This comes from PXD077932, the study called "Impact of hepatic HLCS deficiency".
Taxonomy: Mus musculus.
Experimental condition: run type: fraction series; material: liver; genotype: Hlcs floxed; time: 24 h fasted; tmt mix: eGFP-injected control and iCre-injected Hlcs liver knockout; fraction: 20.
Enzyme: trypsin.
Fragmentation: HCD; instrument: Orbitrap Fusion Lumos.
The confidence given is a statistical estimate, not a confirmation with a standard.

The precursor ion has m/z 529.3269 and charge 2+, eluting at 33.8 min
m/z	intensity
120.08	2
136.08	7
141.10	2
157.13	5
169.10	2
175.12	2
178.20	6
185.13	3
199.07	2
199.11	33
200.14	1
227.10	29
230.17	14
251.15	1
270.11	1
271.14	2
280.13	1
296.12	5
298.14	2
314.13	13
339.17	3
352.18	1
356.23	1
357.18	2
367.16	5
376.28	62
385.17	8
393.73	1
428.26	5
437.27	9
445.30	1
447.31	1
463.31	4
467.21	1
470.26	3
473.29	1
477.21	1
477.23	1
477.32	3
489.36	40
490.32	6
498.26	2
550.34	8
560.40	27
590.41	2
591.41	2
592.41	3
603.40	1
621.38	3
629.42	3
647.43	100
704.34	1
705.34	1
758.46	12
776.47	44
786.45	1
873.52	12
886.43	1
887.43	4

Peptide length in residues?
A total of 8 residues.

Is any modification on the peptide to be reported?
Yes; a TMT 6/10/11-plex tag on K8.

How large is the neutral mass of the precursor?
1056.639 Da, the result of (m/z minus 1.00728) times 2.

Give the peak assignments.
- y4, 647.43
- y1, 376.28
- y5, 776.47
- y2, 489.36
- PE-CO internal, 199.11
- PE internal, 227.10
- y3, 560.40
- cleaved tag, 230.17
- PES internal, 314.13
- y6, 873.52
- y5-H2O, 758.46
- y6 2+, 437.27
- APES internal, 385.17
- PES-H2O internal, 296.12
- y6-H2O 2+, 428.26
- a2, 157.13
- b2, 185.13
- y4-H2O, 629.42
- a5, 470.26
- AP-CO internal, 141.10
- AP internal, 169.10
- b5, 498.26
- APE internal, 298.14
- APE-H2O internal, 280.13

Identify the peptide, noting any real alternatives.
IAPESAIK[+229.1629] (99%)

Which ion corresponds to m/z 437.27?
That peak, m/z 437.27, is y6 2+: the last 6 residues (PESAIK), charge 2+.

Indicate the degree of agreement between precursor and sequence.
Error +1.0 ppm vs. calculated m/z 529.3264.

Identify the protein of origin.
Mitochondrial adenyl nucleotide antiporter SLC25A25 (Slc25a25, A2ASZ8), residues 253 to 260; the same sequence is also encoded elsewhere (other genes: 1).